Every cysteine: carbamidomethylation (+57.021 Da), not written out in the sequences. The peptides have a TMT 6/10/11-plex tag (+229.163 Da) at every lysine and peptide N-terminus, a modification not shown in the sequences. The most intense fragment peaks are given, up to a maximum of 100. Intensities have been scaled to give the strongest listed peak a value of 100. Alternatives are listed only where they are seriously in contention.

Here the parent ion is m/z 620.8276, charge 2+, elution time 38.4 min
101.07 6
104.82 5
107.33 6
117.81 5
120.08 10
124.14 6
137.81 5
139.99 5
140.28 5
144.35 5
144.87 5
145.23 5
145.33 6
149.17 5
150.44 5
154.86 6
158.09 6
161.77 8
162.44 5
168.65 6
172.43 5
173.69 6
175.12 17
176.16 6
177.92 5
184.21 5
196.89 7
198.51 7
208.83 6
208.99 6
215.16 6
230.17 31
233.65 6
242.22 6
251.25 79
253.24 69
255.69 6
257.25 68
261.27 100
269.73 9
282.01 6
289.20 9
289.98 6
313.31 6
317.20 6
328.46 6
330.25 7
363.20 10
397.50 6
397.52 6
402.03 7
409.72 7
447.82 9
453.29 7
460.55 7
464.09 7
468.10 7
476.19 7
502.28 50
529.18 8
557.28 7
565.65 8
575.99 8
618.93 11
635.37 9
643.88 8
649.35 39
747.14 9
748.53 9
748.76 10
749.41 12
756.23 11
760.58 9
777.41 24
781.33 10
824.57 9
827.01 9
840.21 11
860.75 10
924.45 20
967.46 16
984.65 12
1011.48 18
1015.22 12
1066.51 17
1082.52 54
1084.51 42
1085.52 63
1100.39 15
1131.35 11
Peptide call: SGQFQTTSR
P(correct): 0.95
PTMs: only the fixed ones; Precursor error: -0.3 ppm; Share of listed intensity explained: 19%; Source protein: Protein transport protein SEC24 (MGAL_10B011576, A0A8B6CK18); Position in protein: 406-414; Order taken from the database: G2-Q3, T7-S8
Annotation: immonium Q at 101.07; immonium F at 120.08; y1-NH3 at 158.09; y1 at 175.12; tag ion at 230.17; a1 at 289.20; b1 at 317.20; y3 at 363.20; b3 at 502.28; b4 at 649.35; a5 at 749.41; b5 at 777.41; y8 at 924.45

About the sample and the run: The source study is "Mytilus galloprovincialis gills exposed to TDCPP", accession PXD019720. Taxonomy: Mytilus galloprovincialis. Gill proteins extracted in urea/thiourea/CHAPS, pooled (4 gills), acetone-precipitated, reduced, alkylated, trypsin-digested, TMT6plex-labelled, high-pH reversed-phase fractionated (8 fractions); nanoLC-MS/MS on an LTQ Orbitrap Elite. Recorded for this sample: run type: fraction series; material: gills; mixed conditions: control, solvent control (acetone) and TDCPP 10 µg/L at 7 and 28 days; extract: high pH reversed-phase peptide fraction; fraction: fraction 5. The proteins underwent trypsin digestion. Measurements were performed with LTQ Orbitrap Elite as the instrument.